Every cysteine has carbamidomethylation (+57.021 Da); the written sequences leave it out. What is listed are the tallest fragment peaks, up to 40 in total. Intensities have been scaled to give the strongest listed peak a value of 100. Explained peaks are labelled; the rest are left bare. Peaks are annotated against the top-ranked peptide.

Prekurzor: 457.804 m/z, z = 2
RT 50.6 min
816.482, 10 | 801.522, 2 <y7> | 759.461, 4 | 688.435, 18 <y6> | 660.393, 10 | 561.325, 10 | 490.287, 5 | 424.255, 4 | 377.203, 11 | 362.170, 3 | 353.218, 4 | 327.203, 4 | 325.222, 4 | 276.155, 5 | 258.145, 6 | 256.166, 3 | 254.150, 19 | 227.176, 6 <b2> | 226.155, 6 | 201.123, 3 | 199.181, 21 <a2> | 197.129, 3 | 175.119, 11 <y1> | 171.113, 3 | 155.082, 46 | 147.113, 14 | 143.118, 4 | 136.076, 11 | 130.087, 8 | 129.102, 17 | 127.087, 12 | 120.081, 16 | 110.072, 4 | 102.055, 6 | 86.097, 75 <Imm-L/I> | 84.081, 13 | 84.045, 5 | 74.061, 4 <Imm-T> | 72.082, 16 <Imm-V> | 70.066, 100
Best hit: LLSTLIVR
Confidence: 90%
PTMs: none
Molecular formula: C42H79N11O11
Monoisotopic mass: 913.5961 Da
Matched intensity: 29%
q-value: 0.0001
From protein: Glycerol operon regulatory protein (Moth_1180, Q2RJ95)
Protein positions: 53-60
Order taken from the database: S3-V7

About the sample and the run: The analysed material came from Moorella thermoacetica ATCC 39073. Spores lysed by bead beating, proteins given a short SDS-PAGE migration and in-gel trypsin digestion; nanoLC C18 75-min gradient on a Q Exactive Plus, data-dependent HCD, label-free spectral counting. Experimental condition: strain: ATCC 39073; material: spores; treatment: sporulation at 55 °C; medium: meat liver agar; extract: total spore protein extract. The sample was digested using trypsin. Instrument: Exactive Plus, HCD.